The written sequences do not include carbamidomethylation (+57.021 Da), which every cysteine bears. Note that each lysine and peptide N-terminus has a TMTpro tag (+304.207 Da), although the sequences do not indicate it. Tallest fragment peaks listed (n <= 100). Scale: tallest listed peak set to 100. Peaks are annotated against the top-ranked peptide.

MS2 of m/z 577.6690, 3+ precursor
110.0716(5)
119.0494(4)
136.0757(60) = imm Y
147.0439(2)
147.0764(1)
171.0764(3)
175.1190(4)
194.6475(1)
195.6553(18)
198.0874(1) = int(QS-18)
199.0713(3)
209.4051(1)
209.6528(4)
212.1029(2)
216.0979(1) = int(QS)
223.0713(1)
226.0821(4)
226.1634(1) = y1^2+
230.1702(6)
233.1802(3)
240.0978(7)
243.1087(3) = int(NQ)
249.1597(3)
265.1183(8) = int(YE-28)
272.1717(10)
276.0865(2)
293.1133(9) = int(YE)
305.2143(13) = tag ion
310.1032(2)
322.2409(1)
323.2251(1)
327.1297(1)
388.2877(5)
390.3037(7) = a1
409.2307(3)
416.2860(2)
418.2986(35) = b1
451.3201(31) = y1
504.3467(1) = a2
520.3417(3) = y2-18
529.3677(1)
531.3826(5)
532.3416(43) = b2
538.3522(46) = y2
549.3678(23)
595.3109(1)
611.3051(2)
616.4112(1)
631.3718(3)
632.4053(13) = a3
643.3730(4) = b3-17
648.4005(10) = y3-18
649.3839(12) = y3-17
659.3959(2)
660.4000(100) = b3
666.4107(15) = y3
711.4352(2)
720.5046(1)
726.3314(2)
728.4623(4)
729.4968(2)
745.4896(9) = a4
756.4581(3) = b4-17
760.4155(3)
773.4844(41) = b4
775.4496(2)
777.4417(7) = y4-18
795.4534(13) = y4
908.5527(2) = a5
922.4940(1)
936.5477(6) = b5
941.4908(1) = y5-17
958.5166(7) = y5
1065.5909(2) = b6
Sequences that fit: {"INQLYEQSK": "99%"}
Modified residues: only the fixed ones
Molecular formula: C65[13C]14H129N15[15N]4O23
Explained intensity: 77%
Bonds covered: 8 of 8
Protein's organism: Python bivittatus
Measured neutral mass: 1729.985 Da

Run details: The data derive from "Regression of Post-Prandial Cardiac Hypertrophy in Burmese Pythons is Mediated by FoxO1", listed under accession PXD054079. Taxonomy: Python bivittatus. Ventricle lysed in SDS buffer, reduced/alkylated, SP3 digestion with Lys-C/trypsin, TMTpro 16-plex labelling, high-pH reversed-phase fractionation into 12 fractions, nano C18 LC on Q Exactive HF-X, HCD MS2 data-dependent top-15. Experimental condition: material: heart ventricle tissue; mixed: pooled feeding timepoints (TMT multiplex). Cleavage enzyme: trypsin. The instrument used was Q Exactive HF-X. Multiply charged fragments may be listed at their singly charged m/z, since the data were charge-deconvoluted.